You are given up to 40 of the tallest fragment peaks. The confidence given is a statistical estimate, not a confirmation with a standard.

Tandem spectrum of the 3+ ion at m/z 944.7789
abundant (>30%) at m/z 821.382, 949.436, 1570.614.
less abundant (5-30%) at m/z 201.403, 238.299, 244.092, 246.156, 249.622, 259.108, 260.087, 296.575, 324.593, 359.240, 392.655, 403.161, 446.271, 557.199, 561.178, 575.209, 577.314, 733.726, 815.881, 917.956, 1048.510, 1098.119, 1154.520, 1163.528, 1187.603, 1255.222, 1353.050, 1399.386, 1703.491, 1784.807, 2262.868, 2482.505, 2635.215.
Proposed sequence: [Gln->pyro-Glu]-QFGSDGYFIRPTVFADVQDEMSIAR
Estimated confidence: 99%
Molecular formula: C127H186N32O40S
Precursor error: -2.7 ppm
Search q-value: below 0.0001
Order not shown by the fragments: Q1-F2, G3-S4, D5-G6, Y7-I9, P11-A15, D19-E20, A24-R25
Assignments: 246.156 = y2 +AR, 359.240 = y3 +I, 446.271 = y4 +S, 577.314 = y5 +M, 821.382 = y7 +DE, 949.436 = y8 +Q, 1048.510 = y9 +V, 1163.528 = y10 +D, 917.956 = y16²⁺, 259.108 = b2 +[Gln->pyro-Glu]-QF, 403.161 = b4 +GS, 575.209 = b6 +DG, 1154.520 = b10, 1784.807 = b16, 557.199 = b6-H2O, 244.092 = internal QD, 260.087 = internal GSD

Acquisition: Sample species: Schistosoma mansoni. Recorded for this sample: material: esophageal fragment; time: adult, 45 days after mouse infection. Peptides were produced with trypsin as the protease.